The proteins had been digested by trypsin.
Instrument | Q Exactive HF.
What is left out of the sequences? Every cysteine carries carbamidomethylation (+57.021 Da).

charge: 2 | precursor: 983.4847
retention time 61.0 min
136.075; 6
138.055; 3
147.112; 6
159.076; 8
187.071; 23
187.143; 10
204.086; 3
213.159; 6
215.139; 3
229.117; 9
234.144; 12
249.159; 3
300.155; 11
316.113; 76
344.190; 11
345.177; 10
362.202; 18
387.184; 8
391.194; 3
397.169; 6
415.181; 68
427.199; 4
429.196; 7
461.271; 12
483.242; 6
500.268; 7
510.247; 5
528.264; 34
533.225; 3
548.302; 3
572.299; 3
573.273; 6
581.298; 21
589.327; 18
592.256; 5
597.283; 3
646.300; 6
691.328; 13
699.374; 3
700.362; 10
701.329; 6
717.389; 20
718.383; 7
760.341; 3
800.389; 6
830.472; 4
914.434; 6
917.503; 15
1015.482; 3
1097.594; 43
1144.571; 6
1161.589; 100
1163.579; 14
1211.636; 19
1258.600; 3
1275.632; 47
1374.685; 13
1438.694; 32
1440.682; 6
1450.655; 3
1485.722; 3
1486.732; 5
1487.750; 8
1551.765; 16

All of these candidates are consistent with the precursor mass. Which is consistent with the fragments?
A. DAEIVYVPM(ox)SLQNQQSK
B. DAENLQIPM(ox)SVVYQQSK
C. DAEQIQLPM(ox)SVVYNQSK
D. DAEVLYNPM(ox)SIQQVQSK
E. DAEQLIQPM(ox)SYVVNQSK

DAEVLYNPM(ox)SIQQVQSK, labeled D.

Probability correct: 0.99
Peak identities:
136.075,immonium Y
147.112,y1
159.076,a2
187.071,b2
213.159,int(VL)
229.117,int(EV)
234.144,y2
300.155,int(AEV)
316.113,b3
344.190,y3-H2O
345.177,y3-NH3
362.202,y3
387.184,a4
391.194,int(LYN)
397.169,b4-H2O
415.181,b4
461.271,y4
500.268,a5
528.264,b5
572.299,y5-NH3
581.298,y10++
589.327,y5
691.328,b6
699.374,y6-H2O
700.362,y6-NH3
701.329,int(PM(ox)SIQQ)
717.389,y6
830.472,y7
917.503,y8
1097.594,y10-CH4SO
1144.571,y10-NH3
1161.589,y10
1211.636,y11-CH4SO
1258.600,y11-NH3
1275.632,y11
1438.694,y12
1551.765,y13